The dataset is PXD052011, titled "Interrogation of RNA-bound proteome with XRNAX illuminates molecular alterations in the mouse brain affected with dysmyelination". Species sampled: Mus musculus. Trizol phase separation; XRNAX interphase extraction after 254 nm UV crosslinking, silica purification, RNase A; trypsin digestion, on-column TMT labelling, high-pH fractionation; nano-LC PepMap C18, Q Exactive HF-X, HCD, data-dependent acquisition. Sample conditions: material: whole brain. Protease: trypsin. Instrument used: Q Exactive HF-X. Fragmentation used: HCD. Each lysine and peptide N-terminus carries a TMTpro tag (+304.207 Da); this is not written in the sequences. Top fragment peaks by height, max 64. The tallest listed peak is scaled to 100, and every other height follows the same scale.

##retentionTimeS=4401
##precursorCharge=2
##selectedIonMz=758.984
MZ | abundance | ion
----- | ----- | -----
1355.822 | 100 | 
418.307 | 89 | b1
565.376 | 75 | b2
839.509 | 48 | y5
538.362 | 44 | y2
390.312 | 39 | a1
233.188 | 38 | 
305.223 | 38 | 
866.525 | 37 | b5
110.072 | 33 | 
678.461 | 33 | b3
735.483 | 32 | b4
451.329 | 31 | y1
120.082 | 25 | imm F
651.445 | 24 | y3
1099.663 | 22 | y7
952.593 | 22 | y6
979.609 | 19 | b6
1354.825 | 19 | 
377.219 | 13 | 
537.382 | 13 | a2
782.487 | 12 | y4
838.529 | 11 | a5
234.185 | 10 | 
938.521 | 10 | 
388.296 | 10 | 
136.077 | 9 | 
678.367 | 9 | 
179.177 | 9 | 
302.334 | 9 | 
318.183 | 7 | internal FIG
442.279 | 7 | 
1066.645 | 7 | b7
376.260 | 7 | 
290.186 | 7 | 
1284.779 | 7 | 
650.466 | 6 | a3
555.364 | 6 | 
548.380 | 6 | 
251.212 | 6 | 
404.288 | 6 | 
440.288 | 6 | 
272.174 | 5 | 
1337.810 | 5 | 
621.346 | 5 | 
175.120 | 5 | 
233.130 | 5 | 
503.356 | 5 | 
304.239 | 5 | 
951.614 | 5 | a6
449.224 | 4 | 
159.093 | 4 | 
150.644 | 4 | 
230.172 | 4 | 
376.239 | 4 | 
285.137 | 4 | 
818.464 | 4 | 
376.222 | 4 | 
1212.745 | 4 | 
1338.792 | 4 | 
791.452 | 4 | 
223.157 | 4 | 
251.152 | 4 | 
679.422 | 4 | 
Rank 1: LFIGMISK
Reliability: 99%
Formula: C59[13C]14H123N11[15N]4O16S; Theoretical neutral mass: 1515.9344 Da; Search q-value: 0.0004; From protein: CUGBP Elav-like family member 1 (Celf1, P28659); Residues: 110-117; Residues whose order the peaks leave open: none